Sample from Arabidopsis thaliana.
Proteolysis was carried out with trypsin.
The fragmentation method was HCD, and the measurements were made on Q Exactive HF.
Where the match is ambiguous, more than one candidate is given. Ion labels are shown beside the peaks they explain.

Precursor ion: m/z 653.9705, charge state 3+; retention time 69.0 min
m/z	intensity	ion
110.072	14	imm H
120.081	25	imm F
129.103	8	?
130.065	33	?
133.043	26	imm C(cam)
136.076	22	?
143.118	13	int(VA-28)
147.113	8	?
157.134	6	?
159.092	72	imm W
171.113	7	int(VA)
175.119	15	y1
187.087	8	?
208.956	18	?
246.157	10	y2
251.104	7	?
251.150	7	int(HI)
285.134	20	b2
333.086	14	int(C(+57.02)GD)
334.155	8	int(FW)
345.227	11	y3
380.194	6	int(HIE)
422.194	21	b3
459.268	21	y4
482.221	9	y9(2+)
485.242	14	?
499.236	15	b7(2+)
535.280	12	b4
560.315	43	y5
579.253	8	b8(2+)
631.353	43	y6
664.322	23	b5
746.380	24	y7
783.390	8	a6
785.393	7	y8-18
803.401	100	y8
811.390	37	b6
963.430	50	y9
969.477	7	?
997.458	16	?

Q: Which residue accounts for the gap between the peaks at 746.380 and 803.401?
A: It works out to 57.021, which fits glycine (G) (residue mass 57.021).

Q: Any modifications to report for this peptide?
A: Reportable modification: yes; carbamidomethylation on C8.

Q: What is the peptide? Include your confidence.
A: FHHIEFWC(+57.02)GDATNVAR, 99%

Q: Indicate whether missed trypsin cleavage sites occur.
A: No missed sites.